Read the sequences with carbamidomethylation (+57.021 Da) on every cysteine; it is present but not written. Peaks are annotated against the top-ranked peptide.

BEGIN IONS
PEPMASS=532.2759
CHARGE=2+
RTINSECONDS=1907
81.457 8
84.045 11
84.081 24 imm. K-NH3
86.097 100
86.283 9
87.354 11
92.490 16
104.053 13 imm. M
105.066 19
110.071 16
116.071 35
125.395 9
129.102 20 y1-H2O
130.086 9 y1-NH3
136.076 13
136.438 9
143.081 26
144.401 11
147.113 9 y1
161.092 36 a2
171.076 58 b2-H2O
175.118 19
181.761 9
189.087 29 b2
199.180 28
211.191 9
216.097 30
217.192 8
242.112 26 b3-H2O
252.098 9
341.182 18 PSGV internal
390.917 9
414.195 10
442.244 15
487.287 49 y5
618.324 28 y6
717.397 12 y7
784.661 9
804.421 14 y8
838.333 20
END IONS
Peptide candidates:
1) STASVMPSGVK 0.99
Chemical formula: C44H78N12O16S
Calculated monoisotopic mass: 1062.5379 Da
Share of listed intensity explained: 42%
Bond coverage: 6 of 10
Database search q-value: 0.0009
Residues whose order the peaks leave open: S1-T2, P7-V10

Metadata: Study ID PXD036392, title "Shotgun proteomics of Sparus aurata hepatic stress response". This one is from Sparus aurata. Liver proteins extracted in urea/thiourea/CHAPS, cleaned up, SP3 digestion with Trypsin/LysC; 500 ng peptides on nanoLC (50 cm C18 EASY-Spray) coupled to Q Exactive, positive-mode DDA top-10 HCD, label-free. Experimental condition: material: liver; trial: overcrowding; time: 54 days. The sample was digested using trypsin. Measurements were performed with Q Exactive as the instrument.